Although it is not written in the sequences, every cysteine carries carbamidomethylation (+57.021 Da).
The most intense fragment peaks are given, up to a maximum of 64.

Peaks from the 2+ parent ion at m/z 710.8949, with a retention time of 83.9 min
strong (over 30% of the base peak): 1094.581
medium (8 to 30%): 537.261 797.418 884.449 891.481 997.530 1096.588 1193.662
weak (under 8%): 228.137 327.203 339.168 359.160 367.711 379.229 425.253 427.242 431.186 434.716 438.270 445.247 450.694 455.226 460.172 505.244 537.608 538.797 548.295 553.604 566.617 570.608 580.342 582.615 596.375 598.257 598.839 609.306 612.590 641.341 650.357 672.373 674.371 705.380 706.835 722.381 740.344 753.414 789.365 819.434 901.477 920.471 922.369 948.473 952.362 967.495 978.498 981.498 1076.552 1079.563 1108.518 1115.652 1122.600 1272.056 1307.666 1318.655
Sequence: INVPISFINFEK
Confidence in the match: 0.99
Modifications: none
Elemental formula: C68H105N15O18
Theoretical neutral mass: 1419.7762 Da
Matched intensity: 54%
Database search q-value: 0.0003
Residues whose order the peaks leave open: I1-N2, N9-K12
Peaks accounted for: 1094.581: y9, 884.449: y7, 997.530: y8, 1193.662: y10, 797.418: y6, 537.261: y4, 228.137: b2, 650.357: y5, 538.797: y9-H2O^2, 327.203: b3, 445.247: PISF internal, 672.373: PISFIN internal

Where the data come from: Enzymatic digestion was performed using trypsin. Recorded on timsTOF Pro.